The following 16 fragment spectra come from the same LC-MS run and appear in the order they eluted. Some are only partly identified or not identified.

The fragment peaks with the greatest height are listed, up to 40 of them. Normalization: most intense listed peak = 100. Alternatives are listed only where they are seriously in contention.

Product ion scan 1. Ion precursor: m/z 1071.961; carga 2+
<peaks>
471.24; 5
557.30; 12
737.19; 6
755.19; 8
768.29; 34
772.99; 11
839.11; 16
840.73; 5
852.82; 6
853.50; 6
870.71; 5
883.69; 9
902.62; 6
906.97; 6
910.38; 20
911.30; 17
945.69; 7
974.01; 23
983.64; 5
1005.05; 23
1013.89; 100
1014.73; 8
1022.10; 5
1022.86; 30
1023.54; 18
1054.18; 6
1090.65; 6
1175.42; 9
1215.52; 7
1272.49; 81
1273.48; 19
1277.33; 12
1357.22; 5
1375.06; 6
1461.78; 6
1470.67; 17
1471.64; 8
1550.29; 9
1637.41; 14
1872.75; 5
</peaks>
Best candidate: GPS[Phospho]PSS[Phospho]PTPPPAAAPAEQAPR
Confidence: 0.70
Also possible: GPS[Phospho]PS[Phospho]SPTPPPAAAPAEQAPR (0.20)
Organism: Mus musculus
Assignments for the first candidate: 471.24 y4, 768.29 y7, 839.11 y8, 910.38 y9, 1175.42 y12, 1272.49 y13, 1470.67 y15, 1637.41 y16, 945.69 y19-H3PO4++, 772.99 b8-H3PO4, 1215.52 b12-H2O, 1277.33 b14-H3PO4, 1357.22 b14-H2O, 1022.86 prec-H3PO4++, 1273.48 y13 M+1, 1471.64 y15 M+1

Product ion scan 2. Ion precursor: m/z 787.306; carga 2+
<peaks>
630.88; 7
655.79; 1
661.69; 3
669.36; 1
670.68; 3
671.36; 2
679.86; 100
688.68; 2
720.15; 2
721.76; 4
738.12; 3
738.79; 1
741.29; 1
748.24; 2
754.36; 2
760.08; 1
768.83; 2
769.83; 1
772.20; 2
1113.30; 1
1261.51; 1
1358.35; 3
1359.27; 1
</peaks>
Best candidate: SQPPYT[Phospho]DYVS[Phospho]TR
Confidence: 0.25
Also possible: SQPPY[Phospho]TDYVS[Phospho]TR (0.15); SQPPYT[Phospho]DYVST[Phospho]R (0.15); SQPPYT[Phospho]DY[Phospho]VSTR (0.10)
Assignments for the first candidate: 1358.35 y10, 679.86 y10++, 754.36 b6, 630.88 y10-H3PO4++, 1359.27 y10 M+1

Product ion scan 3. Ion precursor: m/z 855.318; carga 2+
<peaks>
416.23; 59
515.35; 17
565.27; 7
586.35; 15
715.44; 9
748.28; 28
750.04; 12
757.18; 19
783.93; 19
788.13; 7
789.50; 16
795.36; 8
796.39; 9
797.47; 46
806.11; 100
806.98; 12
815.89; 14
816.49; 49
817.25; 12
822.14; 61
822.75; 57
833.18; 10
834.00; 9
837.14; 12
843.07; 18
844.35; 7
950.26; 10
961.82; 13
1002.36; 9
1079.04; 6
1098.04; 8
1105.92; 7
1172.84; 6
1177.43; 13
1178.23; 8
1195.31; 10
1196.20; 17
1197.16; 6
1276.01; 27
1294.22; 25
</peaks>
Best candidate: EES[Phospho]GSS[Phospho]EEEAVLQR
Confidence: 0.55
Also possible: EES[Phospho]GS[Phospho]SEEEAVLQR (0.25); EESGS[Phospho]S[Phospho]EEEAVLQR (0.10)
Organism: Mus musculus
Assignments for the first candidate: 416.23 y3, 515.35 y4, 586.35 y5, 715.44 y6, 844.35 y7, 1195.31 b10, 1294.22 b11, 565.27 y10-H3PO4++, 806.11 prec-H3PO4++

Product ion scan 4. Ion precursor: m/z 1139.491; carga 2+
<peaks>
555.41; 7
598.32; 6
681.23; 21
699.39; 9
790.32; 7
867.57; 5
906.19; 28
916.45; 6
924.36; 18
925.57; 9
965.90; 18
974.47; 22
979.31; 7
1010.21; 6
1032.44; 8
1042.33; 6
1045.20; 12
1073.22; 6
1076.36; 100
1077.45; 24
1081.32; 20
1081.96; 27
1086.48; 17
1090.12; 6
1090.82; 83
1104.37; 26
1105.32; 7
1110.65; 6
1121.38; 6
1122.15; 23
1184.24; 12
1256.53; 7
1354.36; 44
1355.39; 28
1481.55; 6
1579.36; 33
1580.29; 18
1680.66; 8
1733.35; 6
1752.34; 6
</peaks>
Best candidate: VC[Carbamidomethyl]APVATPQPT[Phospho]PPC[Carbamidomethyl]S[Phospho]PSPVR
Confidence: 0.60
Also possible: VC[Carbamidomethyl]APVATPQPTPPC[Carbamidomethyl]S[Phospho]PS[Phospho]PVR (0.25); VC[Carbamidomethyl]APVATPQPT[Phospho]PPC[Carbamidomethyl]SPS[Phospho]PVR (0.15)
Assignments for the first candidate: 555.41 y5, 979.31 y8, 1076.36 y9, 1354.36 y11, 1579.36 y13, 790.32 y13++, 1680.66 y14, 974.47 y17++, 1010.21 y18++, 1090.12 y19++, 598.32 b6, 699.39 b7, 924.36 b9, 1256.53 y11-H3PO4, 1481.55 y13-H3PO4, 681.23 b7-H2O, 906.19 b9-H2O, 1104.37 b11-H3PO4, 1184.24 b11-H2O, 1090.82 prec-H3PO4++, 1077.45 y9 M+1, 1105.32 b11-H3PO4 M+1, 1355.39 y11 M+1, 1580.29 y13 M+1

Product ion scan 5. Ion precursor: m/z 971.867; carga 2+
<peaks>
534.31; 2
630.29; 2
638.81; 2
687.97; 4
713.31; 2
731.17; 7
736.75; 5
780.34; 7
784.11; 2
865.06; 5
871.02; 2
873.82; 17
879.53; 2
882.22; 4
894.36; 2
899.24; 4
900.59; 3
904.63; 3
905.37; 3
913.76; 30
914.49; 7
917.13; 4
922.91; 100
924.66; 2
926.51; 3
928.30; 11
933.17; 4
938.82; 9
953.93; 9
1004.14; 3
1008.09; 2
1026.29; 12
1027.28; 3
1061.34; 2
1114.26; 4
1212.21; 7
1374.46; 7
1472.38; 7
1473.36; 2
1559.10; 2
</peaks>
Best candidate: GYYSPYSVSGS[Phospho]GSTAGS[Phospho]R
Confidence: 0.35
Also possible: GYYSPYSVSGSGS[Phospho]TAGS[Phospho]R (0.20); GYYSPYSVSGS[Phospho]GS[Phospho]TAGSR (0.15); GYYSPYSVSGS[Phospho]GST[Phospho]AGSR (0.10)
Organism: Mus musculus
Assignments for the first candidate: 882.22 y8, 938.82 y9, 1026.29 y10, 1212.21 y12, 1472.38 y14, 736.75 y14++, 780.34 y15++, 731.17 b6, 917.13 b8, 1004.14 b9, 1061.34 b10, 784.11 y8-H3PO4, 865.06 y8-NH3, 928.30 y10-H3PO4, 1114.26 y12-H3PO4, 1374.46 y14-H3PO4, 713.31 b6-H2O, 899.24 b8-H2O, 922.91 prec-H3PO4++

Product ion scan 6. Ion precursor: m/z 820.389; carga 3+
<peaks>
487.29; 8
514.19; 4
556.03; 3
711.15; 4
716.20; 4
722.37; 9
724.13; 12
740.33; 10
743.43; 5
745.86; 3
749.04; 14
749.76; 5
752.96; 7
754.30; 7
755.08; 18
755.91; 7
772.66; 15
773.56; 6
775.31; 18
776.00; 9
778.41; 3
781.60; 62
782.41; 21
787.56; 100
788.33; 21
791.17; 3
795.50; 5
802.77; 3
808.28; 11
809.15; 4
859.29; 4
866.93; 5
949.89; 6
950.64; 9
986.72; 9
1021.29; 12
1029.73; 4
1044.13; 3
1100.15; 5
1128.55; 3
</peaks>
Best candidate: LSPEEPAPEAPETPETPEAPGGSAV
Confidence: 0.60
Also possible: nothing close
Assignments: 487.29 y6, 724.13 b7, 1021.29 b10, 787.56 b15++, 986.72 b19++

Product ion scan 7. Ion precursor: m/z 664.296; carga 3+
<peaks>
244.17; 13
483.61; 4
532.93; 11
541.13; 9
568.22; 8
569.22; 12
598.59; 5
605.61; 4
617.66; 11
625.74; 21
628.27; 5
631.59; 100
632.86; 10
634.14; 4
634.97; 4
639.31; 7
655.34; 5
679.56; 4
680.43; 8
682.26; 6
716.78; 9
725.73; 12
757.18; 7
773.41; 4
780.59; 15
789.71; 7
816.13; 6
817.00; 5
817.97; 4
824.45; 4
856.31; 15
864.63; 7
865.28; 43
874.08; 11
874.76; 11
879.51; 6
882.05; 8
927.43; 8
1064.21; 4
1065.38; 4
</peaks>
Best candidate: VEQALSEVAS[Phospho]SLQSS[Phospho]APK
Confidence: 0.30
Also possible: VEQALSEVAS[Phospho]SLQS[Phospho]SAPK (0.30); VEQALSEVASS[Phospho]LQS[Phospho]SAPK (0.20); VEQALSEVASS[Phospho]LQSS[Phospho]APK (0.15)
Organism: Mus musculus
Assignments for the first candidate: 244.17 y2, 569.22 y5, 1064.21 y9, 532.93 y9++, 568.22 y10++, 617.66 y11++, 682.26 y12++, 725.73 y13++, 882.05 y16++, 541.13 b5, 628.27 b6, 757.18 b7, 856.31 b8, 927.43 b9, 874.76 b16++, 483.61 y9-H3PO4++, 716.78 y13-H2O++, 773.41 y14-H2O++, 789.71 b15-H3PO4++, 865.28 b16-H2O++, 631.59 prec-H3PO4+++

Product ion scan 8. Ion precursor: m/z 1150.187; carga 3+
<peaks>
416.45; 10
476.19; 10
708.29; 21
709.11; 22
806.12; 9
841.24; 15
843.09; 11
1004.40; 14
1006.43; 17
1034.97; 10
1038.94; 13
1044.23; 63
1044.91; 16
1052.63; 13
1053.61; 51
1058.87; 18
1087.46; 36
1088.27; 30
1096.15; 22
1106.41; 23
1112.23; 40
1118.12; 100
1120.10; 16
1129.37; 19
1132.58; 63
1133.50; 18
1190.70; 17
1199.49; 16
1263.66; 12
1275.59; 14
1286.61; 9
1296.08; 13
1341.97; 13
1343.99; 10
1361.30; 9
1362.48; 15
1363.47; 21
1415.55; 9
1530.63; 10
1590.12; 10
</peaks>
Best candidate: AQSTNQTQTDSLSPS[Phospho]PNPVSPVPLNNPTS[Phospho]GPR
Confidence: 0.40
Also possible: AQSTNQTQTDSLSPS[Phospho]PNPVSPVPLNNPT[Phospho]SGPR (0.25); AQSTNQTQTDSLSPS[Phospho]PNPVS[Phospho]PVPLNNPTSGPR (0.25)
Organism: Mus musculus
Assignments for the first candidate: 1132.58 y10, 1415.55 y13, 708.29 y13++, 1044.23 y19++, 1087.46 y20++, 1296.08 y24++, 1275.59 b12, 1362.48 b13, 709.11 y14-H3PO4++, 1286.61 y24-H2O++, 1361.30 y26-H3PO4++, 841.24 b8-H2O, 1133.50 y10 M+1

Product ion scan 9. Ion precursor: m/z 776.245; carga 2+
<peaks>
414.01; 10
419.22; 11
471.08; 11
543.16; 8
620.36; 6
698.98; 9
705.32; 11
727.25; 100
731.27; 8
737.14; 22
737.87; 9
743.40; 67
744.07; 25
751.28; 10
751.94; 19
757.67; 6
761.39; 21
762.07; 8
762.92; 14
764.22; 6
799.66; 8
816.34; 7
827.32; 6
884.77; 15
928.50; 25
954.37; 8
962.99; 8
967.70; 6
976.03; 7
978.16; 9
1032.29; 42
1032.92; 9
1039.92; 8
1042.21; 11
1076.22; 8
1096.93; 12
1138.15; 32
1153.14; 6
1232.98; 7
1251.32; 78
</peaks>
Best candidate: S[Phospho]AYFSDEEELS[Phospho]D
Confidence: 0.45
Also possible: SAYFS[Phospho]DEEELS[Phospho]D (0.40)
Organism: Mus musculus
Assignments for the first candidate: 414.01 y3, 543.16 y4, 751.28 b6, 1138.15 b9, 1251.32 b10, 1153.14 b10-H3PO4, 727.25 prec-H3PO4++

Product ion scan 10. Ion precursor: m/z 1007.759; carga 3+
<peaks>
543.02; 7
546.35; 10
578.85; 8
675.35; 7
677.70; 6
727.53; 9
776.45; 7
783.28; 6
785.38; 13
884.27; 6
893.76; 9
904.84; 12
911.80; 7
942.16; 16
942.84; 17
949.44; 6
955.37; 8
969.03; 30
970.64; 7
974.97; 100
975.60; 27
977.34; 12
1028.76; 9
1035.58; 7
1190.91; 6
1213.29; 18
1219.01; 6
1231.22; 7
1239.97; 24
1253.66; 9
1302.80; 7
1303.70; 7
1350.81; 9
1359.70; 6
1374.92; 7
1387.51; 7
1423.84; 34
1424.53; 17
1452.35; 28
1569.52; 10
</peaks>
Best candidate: ATLEQPETDEVEQVS[Phospho]ESNS[Phospho]IEELER
Confidence: 0.50
Also possible: ATLEQPETDEVEQVSES[Phospho]NS[Phospho]IEELER (0.30); ATLEQPETDEVEQVS[Phospho]ES[Phospho]NSIEELER (0.10)
Organism: Mus musculus
Assignments for the first candidate: 546.35 y4, 675.35 y5, 955.37 y7, 578.85 y9++, 1452.35 y11, 904.84 y14++, 1239.97 y20++, 1303.70 y21++, 543.02 b5, 1213.29 b11, 1569.52 b14, 785.38 b14++, 977.34 b17++, 1302.80 b22++, 1423.84 b24++, 677.70 y11-H3PO4++, 1190.91 y20-H3PO4++, 884.27 b16-H3PO4++, 1253.66 b22-H3PO4++, 1374.92 b24-H3PO4++, 1350.81 b23-H2O++ or b23-NH3++, 974.97 prec-H3PO4+++

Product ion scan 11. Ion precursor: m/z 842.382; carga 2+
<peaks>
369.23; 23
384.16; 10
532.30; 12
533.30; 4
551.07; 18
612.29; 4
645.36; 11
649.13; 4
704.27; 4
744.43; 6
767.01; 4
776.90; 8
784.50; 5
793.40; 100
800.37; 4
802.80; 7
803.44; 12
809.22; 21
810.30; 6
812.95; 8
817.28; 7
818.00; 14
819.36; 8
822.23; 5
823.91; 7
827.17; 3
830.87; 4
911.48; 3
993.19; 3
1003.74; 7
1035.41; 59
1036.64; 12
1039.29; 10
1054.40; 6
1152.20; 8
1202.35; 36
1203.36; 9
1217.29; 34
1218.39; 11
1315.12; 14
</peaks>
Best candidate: S[Phospho]QSVS[Phospho]PPPVLYPPR
Confidence: 0.60
Also possible: SQS[Phospho]VS[Phospho]PPPVLYPPR (0.35)
Organism: Mus musculus
Assignments for the first candidate: 369.23 y3, 532.30 y4, 645.36 y5, 744.43 y6, 1035.41 y9, 1202.35 y10, 649.13 b5, 1039.29 b9, 1152.20 b10, 1315.12 b11, 384.16 b4-H3PO4, 551.07 b5-H3PO4, 1054.40 b10-H3PO4, 1217.29 b11-H3PO4, 793.40 prec-H3PO4++, 533.30 y4 M+1, 1203.36 y10 M+1, 1218.39 b11-H3PO4 M+1

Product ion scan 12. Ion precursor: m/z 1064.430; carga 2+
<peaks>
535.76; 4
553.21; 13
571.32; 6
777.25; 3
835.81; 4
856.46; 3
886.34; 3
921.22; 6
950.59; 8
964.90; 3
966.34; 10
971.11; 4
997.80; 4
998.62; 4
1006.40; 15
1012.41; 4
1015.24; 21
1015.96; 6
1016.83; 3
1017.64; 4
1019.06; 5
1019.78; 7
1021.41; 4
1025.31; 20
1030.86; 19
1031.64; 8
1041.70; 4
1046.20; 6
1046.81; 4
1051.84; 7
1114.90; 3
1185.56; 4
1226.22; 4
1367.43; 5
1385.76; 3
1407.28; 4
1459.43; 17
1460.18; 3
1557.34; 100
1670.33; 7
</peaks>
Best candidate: NLETLPSFS[Phospho]S[Phospho]DEEDSVAK
Confidence: 0.35
Also possible: NLETLPSFSS[Phospho]DEEDS[Phospho]VAK (0.25); NLETLPSFS[Phospho]SDEEDS[Phospho]VAK (0.20)
Assignments for the first candidate: 777.25 y7, 1226.22 y10, 1557.34 y13, 1670.33 y14, 835.81 y14++, 886.34 y15++, 571.32 b5, 1459.43 y13-H3PO4, 553.21 b5-H2O, 1015.24 prec-H3PO4++

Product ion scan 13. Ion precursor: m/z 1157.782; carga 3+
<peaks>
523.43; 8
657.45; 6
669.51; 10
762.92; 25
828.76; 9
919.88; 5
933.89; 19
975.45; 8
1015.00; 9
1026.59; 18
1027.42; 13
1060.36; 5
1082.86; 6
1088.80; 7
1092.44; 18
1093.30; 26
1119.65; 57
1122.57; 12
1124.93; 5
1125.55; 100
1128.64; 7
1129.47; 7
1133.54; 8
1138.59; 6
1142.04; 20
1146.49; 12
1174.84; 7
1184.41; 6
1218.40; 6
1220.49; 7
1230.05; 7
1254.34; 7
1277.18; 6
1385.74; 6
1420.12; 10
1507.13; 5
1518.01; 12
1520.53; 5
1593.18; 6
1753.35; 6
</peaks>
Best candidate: [Acetyl]-S[Phospho]DLGS[Phospho]EELEEEGENDLGEYEGERNEVGER
Confidence: 0.90
Also possible: nothing close
Chemical formula: C133H205N37O68P2; Organism: Mus musculus
Assignments: 523.43 y9++, 669.51 y11++, 933.89 y16++, 1026.59 y18++, 1220.49 y21++, 1518.01 y26++, 1146.49 y20-H2O++, 1507.13 b26-H3PO4++, 1125.55 prec-H3PO4+++

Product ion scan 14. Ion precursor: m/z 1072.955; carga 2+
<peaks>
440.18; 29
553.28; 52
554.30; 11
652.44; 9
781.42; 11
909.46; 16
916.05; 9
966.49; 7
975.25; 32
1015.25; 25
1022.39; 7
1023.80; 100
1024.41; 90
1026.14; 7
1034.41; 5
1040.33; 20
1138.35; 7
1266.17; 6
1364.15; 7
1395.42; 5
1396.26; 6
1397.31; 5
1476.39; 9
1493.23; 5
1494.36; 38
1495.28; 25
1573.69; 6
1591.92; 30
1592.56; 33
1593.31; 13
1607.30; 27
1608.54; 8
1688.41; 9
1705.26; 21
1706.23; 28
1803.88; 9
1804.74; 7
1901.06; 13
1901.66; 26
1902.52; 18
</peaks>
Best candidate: S[Phospho]EVNSEDS[Phospho]DIQEVLPVPK
Confidence: 0.40
Also possible: SEVNS[Phospho]EDS[Phospho]DIQEVLPVPK (0.30); S[Phospho]EVNS[Phospho]EDSDIQEVLPVPK (0.20)
Organism: Mus musculus
Assignments for the first candidate: 440.18 y4, 553.28 y5, 652.44 y6, 781.42 y7, 909.46 y8, 1364.15 b11, 1493.23 b12, 1592.56 b13, 1901.66 b16, 916.05 y16-H2O++, 1138.35 b10-H3PO4, 1395.42 b12-H3PO4, 1476.39 b12-NH3, 1494.36 b13-H3PO4, 1688.41 b14-NH3, 1023.80 prec-H3PO4++, 554.30 y5 M+1, 1495.28 b13-H3PO4 M+1, 1902.52 b16 M+1

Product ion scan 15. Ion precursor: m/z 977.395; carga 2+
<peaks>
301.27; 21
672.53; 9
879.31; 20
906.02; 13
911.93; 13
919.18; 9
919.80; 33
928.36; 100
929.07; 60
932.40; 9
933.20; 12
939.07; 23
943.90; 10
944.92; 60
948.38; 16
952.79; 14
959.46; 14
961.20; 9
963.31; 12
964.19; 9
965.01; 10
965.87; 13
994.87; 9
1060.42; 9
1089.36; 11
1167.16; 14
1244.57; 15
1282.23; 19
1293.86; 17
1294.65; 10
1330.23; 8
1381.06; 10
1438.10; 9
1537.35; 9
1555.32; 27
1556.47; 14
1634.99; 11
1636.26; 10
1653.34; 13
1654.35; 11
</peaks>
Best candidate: FALLQVDSGSGS[Phospho]DS[Phospho]EPGK
Confidence: 0.25
Also possible: FALLQVDSGS[Phospho]GS[Phospho]DSEPGK (0.15); FALLQVDSGS[Phospho]GSDS[Phospho]EPGK (0.15); FALLQVDS[Phospho]GSGSDS[Phospho]EPGK (0.10)
Assignments for the first candidate: 301.27 y3, 879.31 y7, 1167.16 y11, 1282.23 y12, 1653.34 b15, 919.18 y8-NH3, 1555.32 b15-H3PO4, 928.36 prec-H3PO4++, 1556.47 b15-H3PO4 M+1, 1654.35 b15 M+1

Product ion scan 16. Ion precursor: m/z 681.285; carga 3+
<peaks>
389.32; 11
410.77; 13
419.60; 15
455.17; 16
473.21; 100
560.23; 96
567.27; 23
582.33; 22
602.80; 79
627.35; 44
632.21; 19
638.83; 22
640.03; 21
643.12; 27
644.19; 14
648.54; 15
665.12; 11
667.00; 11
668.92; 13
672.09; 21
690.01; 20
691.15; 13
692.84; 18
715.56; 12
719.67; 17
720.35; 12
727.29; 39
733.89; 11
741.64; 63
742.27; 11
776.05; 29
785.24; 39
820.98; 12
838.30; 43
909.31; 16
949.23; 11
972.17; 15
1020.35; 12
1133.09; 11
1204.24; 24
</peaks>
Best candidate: S[Phospho]QSQAS[Phospho]LTGLAFMSPSNR
Confidence: 0.30
Also possible: SQS[Phospho]QAS[Phospho]LTGLAFMSPSNR (0.15); S[Phospho]QS[Phospho]QASLTGLAFMSPSNR (0.15); S[Phospho]QSQASLT[Phospho]GLAFMSPSNR (0.15)
Assignments for the first candidate: 473.21 y4, 560.23 y5, 838.30 y7, 419.60 y7++, 909.31 y8, 1020.35 b9, 567.27 b10++, 602.80 b11++, 741.64 b13++, 785.24 b14++, 627.35 b12-H3PO4++, 692.84 b13-H3PO4++, 455.17 y4-H2O or y8++, 648.54 prec-H3PO4+++

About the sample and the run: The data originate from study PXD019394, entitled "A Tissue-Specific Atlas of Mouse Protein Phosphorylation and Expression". The sample was taken from Mus musculus. Conditions of this sample: run type: fraction series; material: testis; extract: phosphopeptides, SCX-IMAC enrichment; fraction: 2. The digesting enzyme was trypsin. The mass spectrometer used was LTQ Orbitrap, with CID as the fragmentation method. The fragment scans are low resolution (about ±0.5 m/z).